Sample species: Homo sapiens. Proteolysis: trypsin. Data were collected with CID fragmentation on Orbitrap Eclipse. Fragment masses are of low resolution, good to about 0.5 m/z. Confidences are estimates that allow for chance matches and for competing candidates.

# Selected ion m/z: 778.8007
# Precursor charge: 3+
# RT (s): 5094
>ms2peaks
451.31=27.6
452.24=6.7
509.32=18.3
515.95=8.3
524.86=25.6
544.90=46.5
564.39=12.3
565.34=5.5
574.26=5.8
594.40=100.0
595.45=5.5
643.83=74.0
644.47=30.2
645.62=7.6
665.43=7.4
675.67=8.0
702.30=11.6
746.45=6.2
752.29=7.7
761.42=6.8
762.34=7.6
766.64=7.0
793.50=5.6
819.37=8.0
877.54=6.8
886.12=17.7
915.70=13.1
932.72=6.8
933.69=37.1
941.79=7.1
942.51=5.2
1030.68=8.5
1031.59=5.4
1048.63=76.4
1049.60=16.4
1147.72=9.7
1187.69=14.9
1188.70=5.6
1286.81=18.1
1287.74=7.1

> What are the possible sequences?
* [+304.2071]-ELQSLAAAVVPSAQTLK[+304.2071]: 99%

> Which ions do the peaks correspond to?
451.31: y1, 564.39: y2, 665.43: y3, 793.50: y4, 1048.63: y7, 524.86: y7++, 1147.72: y8, 574.26: y8++, 509.32: b7++, 544.90: b8++, 1187.69: b9, 594.40: b9++, 1286.81: b10, 643.83: b10++, 886.12: b15++, 1030.68: y7-H2O, 933.69: b16-H2O++, 452.24: y1 isotope, 1049.60: y7 isotope, 1188.70: b9 isotope, 1287.74: b10 isotope